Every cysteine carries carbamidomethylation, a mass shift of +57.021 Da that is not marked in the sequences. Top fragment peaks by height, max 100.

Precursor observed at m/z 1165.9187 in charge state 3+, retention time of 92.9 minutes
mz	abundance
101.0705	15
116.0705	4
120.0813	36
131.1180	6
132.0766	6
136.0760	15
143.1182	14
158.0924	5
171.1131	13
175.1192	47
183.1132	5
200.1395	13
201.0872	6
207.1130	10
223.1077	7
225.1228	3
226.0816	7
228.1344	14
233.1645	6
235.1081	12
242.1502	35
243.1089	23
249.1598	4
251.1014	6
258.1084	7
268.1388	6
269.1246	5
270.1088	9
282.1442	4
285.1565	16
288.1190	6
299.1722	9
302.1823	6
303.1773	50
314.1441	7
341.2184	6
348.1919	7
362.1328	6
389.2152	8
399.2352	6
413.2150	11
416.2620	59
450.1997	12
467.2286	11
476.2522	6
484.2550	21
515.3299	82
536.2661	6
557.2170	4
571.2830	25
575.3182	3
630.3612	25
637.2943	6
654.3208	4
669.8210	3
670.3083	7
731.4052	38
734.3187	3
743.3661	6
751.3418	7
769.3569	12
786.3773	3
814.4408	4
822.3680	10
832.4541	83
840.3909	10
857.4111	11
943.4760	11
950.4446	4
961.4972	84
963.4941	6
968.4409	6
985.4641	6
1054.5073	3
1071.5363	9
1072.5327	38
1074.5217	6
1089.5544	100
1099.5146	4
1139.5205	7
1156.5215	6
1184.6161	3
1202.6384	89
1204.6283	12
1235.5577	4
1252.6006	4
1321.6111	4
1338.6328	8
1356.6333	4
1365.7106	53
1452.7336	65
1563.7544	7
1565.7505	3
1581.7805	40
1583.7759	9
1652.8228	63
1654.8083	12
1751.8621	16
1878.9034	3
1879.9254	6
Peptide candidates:
  GLNQASTNAQNGISFIQVAESYLQETTDVIQR (near certain)
Theoretical neutral mass: 3494.7278 Da | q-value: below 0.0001 | From protein: Flagellar filament 33 kDa core protein (P21989) | Location: 58-89 | Neutral mass: 3494.734 Da
Fragment matches: 101.0705 = immonium Q, 120.0813 = immonium F, 136.0760 = immonium Y, 143.1182 = a2, 158.0924 = y1-NH3, 171.1131 = b2, 175.1192 = y1, 200.1395 = internal LN-CO, 201.0872 = internal AE, 207.1130 = internal SF-CO, 223.1077 = internal SY-CO, 228.1344 = internal LN, 235.1081 = internal SF, 242.1502 = internal IQ, 243.1089 = internal NQ, 251.1014 = internal SY, 258.1084 = internal QE, 270.1088 = internal AES-H2O, 285.1565 = b3, 288.1190 = internal AES, 299.1722 = internal QVA, 303.1773 = y2, 314.1441 = internal NQA, 341.2184 = internal IQV, 348.1919 = internal ISF, 399.2352 = y3-NH3, 413.2150 = b4, 416.2620 = y3, 467.2286 = b5-NH3, 476.2522 = internal SFIQ, 484.2550 = b5, 515.3299 = y4, 571.2830 = b6, 630.3612 = y5, 654.3208 = b7-H2O, 731.4052 = y6, 769.3569 = b8-NH3, 786.3773 = b8, 814.4408 = y7-H2O, 832.4541 = y7, 840.3909 = b9-NH3, 857.4111 = b9, 943.4760 = y8-H2O, 961.4972 = y8, 968.4409 = b10-NH3, 985.4641 = b10, 1071.5363 = y9-H2O, 1072.5327 = y9-NH3, 1089.5544 = y9, 1099.5146 = b11, 1139.5205 = b12-NH3, 1184.6161 = y10-H2O, 1202.6384 = y10, 1252.6006 = b13-NH3, 1338.6328 = b14-H2O, 1365.7106 = y11, 1452.7336 = y12, 1563.7544 = y13-H2O, 1581.7805 = y13, 1652.8228 = y14, 1654.8083 = y30-NH3++, 1879.9254 = y16

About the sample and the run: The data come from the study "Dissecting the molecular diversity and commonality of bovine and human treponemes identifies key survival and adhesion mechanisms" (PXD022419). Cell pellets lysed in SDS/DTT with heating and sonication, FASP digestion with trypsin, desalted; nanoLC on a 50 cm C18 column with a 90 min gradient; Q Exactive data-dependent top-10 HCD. Experimental condition: material: cell pellet. Cleaved with trypsin. The experiment used Q Exactive as its mass spectrometer.